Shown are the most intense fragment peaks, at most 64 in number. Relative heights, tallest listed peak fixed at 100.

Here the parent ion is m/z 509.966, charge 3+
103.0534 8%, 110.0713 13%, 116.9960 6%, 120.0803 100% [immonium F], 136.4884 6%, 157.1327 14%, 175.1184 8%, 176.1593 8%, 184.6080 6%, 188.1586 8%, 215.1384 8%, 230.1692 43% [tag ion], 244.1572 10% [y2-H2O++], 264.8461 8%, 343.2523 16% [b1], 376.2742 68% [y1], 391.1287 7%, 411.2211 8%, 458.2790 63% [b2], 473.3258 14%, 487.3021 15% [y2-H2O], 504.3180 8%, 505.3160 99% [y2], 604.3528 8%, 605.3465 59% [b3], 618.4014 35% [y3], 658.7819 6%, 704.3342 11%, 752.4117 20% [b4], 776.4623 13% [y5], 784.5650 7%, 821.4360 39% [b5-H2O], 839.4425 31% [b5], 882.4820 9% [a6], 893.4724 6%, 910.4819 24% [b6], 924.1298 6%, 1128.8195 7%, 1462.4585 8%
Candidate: (+229.16)-IDFFSALEK(+229.16)
Conf.: high
Elemental formula: C67[13C]8H116N12[15N]2O19 | Monoisotopic mass: 1526.8750 Da | Intensity explained: 77% | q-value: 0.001 | Species: Gallus gallus

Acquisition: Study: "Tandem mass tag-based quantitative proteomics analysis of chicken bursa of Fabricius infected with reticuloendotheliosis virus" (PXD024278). The sample comes from Gallus gallus. Conditions of this sample: strain: specific-pathogen-free chicken; material: bursa of Fabricius; fraction: 8. Digest: trypsin. The instrument in this experiment was Q Exactive Plus; ions were fragmented by HCD.